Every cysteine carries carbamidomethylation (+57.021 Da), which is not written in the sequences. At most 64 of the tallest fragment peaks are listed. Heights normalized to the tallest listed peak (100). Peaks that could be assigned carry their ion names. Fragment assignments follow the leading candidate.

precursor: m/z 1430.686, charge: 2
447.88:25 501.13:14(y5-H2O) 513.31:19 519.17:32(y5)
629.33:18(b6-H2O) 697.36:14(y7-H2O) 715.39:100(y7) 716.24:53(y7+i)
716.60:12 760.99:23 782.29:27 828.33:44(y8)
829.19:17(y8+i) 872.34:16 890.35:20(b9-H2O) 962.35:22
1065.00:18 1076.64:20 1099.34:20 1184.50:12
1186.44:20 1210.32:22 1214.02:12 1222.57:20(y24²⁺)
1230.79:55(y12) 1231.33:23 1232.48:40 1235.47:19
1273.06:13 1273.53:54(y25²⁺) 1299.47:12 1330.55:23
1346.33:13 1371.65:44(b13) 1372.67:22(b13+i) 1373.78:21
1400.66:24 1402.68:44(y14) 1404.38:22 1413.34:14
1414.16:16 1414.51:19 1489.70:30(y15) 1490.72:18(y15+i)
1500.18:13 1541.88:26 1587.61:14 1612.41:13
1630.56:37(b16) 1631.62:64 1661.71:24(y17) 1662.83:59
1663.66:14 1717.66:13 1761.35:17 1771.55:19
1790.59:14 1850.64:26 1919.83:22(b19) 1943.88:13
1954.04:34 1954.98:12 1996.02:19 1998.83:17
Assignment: SDITVMSSSYKGDSGDMSAILPVDSLGK
How sure: 0.90
Calculated mass: 2859.3518 Da | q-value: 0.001 | Precursor neutral mass: 2859.357 Da | Order taken from the database: S1-I3, V5-K11, G12-D13, G15-D16, M17-A19, P22-V23, D24-K28

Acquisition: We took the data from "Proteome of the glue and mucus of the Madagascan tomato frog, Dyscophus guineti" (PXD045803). Taxonomy: Dyscophus guineti. Secretions in water, C8 Sep-Pak cleanup, lyophilised, urea/DTT lysis, reduction, alkylation, trypsin digest, C18 desalting; nano-LC C18 PepMap gradient on Ultimate 3000 with Q Exactive Orbitrap, label-free DDA. Sample conditions: time: adult. Protein cleavage by trypsin. Analysis was carried out on Q Exactive. Fragment tolerance: 0.5 m/z.